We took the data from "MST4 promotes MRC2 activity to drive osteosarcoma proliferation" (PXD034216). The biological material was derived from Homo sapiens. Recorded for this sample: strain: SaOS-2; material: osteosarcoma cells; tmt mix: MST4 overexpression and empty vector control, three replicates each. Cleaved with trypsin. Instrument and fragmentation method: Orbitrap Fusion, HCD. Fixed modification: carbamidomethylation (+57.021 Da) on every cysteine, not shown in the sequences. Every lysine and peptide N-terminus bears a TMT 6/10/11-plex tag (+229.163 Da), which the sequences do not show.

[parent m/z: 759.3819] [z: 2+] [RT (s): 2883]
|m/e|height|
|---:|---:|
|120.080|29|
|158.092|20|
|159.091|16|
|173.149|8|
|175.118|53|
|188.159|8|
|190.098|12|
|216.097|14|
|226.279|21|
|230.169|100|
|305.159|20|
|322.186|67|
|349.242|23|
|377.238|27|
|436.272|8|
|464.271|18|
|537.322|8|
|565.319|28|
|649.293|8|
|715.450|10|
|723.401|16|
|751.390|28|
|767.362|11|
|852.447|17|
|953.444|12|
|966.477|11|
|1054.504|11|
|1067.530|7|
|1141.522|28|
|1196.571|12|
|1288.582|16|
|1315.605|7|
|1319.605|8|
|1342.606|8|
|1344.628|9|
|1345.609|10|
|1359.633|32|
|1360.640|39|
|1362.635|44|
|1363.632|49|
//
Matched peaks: 230.169 [whole tag]; 322.186 [y2]; 175.118 [y1]; 120.080 [F immonium]; 1141.522 [y9]; 751.390 [b4]; 565.319 [b3]; 377.238 [b1]; 349.242 [a1]; 305.159 [y2-17]; 158.092 [y1-17]; 464.271 [b2]; 852.447 [b5]; 159.091 [W immonium]; 723.401 [a4]; 216.097 [int. TN]; 1196.571 [b8]; 953.444 [y7]; 966.477 [b6]; 767.362 [y6]; 1054.504 [y8]; 436.272 [a2]; 537.322 [a3]; 649.293 [y5-17]; 1067.530 [b7]
Top candidate: FSTWTNTEFR
Probability correct: 99%
Could also be: none found
Modified residues: only the fixed ones | Chemical formula: C67[13C]4H101N16[15N]O20 | Mass error: -1.4 ppm | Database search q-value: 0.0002 | Taxon: Homo sapiens | Residues whose order the peaks leave open: none